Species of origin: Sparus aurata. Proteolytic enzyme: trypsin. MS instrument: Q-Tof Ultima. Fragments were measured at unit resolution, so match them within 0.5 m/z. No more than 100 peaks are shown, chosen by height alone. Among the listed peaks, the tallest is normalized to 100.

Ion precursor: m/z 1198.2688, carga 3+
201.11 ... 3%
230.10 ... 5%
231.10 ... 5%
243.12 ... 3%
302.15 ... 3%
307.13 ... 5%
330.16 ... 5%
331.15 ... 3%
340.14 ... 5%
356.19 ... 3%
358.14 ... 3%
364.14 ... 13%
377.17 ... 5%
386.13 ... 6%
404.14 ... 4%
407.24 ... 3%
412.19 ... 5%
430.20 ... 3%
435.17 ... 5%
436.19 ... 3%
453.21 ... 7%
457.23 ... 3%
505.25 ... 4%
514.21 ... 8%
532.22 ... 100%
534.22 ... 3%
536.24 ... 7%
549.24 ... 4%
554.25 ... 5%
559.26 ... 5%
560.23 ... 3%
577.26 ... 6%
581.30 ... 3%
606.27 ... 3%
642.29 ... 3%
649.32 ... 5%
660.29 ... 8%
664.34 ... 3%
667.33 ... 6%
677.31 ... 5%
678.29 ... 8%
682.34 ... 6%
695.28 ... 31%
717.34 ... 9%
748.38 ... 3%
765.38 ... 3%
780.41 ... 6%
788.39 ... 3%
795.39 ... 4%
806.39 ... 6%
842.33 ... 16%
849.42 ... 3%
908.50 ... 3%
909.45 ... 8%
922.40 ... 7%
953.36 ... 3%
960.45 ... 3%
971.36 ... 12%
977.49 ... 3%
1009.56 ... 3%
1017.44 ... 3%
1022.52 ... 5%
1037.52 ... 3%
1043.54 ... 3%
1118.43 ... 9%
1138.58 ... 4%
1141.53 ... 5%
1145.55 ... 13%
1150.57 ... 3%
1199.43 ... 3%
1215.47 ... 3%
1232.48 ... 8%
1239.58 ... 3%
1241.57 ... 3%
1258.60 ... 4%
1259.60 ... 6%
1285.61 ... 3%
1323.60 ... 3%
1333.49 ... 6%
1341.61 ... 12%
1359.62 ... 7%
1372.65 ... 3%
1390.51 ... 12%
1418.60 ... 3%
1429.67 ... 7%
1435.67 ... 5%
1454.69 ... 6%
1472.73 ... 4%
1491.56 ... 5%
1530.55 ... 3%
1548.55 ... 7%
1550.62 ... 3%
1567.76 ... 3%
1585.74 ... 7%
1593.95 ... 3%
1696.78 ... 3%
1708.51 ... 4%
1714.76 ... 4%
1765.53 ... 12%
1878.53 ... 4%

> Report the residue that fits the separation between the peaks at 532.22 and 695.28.
Gap: 163.06 | Match: tyrosine (Y) | Residue mass: 163.06

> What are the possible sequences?
1. SLTQFTKPGGQLTLLEIGC(+57.02)GTGTNFEFYPAGC(+57.02)K 0.99

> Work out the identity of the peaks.
201.11,b2
302.15,b3
307.13,y2
364.14,y3
412.19,b4-H2O
430.20,b4
435.17,y4
514.21,y5-H2O
532.22,y5
559.26,b5-H2O
577.26,b5
660.29,b6-H2O
678.29,b6
695.28,y6
788.39,b7-H2O
806.39,b7
842.33,y7
953.36,y8-H2O
960.45,b9
971.36,y8
1017.44,b10
1118.43,y9
1145.55,b11
1232.48,y10
1241.57,b12-NH3
1258.60,b12
1333.49,y11
1341.61,b13-H2O
1359.62,b13
1390.51,y12
1472.73,b14
1491.56,y13
1548.55,y14
1585.74,b15
1765.53,y16

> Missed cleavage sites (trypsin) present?
Missed sites: 0.

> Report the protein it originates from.
Thiol methyltransferase 1A (TMT1A, A0A671XVH7), residues 60 to 92.